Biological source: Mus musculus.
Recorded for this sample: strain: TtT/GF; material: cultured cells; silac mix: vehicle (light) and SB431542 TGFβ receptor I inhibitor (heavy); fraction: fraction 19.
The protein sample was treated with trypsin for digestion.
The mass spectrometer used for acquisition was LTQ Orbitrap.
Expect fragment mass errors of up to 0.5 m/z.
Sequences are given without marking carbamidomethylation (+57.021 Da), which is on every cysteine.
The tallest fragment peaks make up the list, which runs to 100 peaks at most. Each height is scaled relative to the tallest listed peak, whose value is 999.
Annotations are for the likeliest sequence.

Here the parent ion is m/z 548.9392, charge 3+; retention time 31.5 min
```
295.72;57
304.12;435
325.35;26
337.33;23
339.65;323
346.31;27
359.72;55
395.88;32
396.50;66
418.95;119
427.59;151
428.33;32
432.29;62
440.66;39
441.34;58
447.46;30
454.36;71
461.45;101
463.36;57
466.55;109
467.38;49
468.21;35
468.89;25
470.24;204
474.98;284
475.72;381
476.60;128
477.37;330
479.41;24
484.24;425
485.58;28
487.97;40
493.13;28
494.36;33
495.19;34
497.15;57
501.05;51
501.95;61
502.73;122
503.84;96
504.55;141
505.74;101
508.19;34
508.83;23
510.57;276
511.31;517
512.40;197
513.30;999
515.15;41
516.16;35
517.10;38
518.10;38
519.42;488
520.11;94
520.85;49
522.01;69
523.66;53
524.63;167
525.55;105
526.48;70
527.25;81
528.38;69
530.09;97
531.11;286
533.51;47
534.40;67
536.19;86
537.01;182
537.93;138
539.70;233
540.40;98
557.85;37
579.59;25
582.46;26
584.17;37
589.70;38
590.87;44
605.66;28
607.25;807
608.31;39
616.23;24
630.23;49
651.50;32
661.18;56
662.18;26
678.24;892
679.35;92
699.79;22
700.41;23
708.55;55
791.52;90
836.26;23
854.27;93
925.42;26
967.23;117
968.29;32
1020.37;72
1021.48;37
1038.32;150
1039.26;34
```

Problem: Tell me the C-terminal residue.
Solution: Arginine [R].

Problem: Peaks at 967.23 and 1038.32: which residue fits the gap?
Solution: Between the peaks lies a gap of 71.09, matching alanine (A), for which the residue mass is 71.04.

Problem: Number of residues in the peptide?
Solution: The peptide has 15 residues.

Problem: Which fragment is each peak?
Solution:
y6: 607.25
y6^2: 304.12
y7 +A: 678.24
y7^2: 339.65
y8 +I: 791.52
b7: 854.27
b7^2: 427.59
b8 +I: 967.23
b8^2: 484.24
b9 +A: 1038.32
b9^2: 519.42
y6 M+1: 608.31
y7 M+1: 679.35
b8 M+1: 968.29
b9 M+1: 1039.26

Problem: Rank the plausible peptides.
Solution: NNIHCNTIAPNAGSR(+6) - 0.99